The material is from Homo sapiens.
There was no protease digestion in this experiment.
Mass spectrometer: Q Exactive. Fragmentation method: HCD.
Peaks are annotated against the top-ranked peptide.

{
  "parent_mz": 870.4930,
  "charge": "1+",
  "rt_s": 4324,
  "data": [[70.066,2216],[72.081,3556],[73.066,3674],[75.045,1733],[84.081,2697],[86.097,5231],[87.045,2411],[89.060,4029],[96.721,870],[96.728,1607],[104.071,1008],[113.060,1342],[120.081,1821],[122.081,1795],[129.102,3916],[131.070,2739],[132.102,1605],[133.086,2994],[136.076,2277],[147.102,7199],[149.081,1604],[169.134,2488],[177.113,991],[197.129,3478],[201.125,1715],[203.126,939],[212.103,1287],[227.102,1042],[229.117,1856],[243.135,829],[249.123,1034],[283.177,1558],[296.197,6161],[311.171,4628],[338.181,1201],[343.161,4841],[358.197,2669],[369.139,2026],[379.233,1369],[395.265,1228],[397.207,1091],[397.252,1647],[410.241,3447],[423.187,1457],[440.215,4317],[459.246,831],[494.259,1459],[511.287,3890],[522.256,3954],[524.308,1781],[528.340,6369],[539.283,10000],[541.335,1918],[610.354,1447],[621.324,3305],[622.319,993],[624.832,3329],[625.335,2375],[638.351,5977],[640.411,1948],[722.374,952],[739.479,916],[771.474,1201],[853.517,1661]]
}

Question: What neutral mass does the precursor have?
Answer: That works out to 869.486 Da: (m/z − 1.00728) × 1.

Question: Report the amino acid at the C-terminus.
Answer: Leucine or isoleucine, symbol L/I.

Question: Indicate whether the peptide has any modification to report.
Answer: No modification to report.

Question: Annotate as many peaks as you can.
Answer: {"70.07": "imm(P)", "72.08": "imm(V)", "86.10": "imm(L/I)", "132.10": "y1", "201.13": "a2", "229.12": "b2", "296.20": "PVV internal", "311.17": "NPV internal", "343.16": "b3", "410.24": "NPVV internal", "423.19": "b4-NH3", "440.22": "b4", "511.29": "a5", "522.26": "b5-NH3", "528.34": "y5", "539.28": "b5", "610.35": "a6", "621.32": "b6-NH3", "638.35": "b6", "722.37": "b7-NH3"}

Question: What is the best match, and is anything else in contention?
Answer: VENPVVTL - 0.95

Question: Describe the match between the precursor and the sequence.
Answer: Compared with the calculated m/z (870.4931), the error amounts to -0.1 ppm.

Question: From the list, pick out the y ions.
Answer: y1 and y5.